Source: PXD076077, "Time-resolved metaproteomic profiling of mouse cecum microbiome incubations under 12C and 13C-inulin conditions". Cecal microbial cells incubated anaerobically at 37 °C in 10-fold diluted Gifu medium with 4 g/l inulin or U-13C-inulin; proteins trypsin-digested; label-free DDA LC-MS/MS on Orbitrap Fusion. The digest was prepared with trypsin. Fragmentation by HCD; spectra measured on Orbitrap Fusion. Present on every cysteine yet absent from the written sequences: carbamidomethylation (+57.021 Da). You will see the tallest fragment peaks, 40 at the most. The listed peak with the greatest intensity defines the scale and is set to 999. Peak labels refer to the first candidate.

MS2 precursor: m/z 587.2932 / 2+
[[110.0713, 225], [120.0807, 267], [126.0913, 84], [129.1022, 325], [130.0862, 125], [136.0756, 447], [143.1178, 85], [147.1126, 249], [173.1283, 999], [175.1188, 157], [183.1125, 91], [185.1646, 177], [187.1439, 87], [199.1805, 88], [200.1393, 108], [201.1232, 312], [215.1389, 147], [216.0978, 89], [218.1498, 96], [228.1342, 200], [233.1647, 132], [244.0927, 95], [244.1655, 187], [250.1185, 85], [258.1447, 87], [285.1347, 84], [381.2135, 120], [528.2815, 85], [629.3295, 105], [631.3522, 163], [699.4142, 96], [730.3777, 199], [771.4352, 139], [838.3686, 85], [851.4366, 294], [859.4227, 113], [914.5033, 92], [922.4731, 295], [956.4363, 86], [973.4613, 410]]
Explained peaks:
imm(F) 120.0807
y1-H2O 129.1022
y1-NH3 130.0862
imm(Y) 136.0756
y1 147.1126
a2 173.1283
b2-H2O 183.1125
y2-H2O 200.1393
b2 201.1232
NE-CO internal 216.0978
y2 218.1498
LN internal 228.1342
NE internal 244.0927
y3 381.2135
y4 528.2815
y5 629.3295
y6 730.3777
y7 859.4227
b8 956.4363
y8 973.4613
Sequence: SLNETTFYAK 0.99
PTMs: none | Molecular formula: C53H80N12O18 | Monoisotopic mass: 1172.5714 Da | Matched intensity: 62% | Bond coverage: 8 of 9 | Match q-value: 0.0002 | Residues the ladder does not order: S1-L2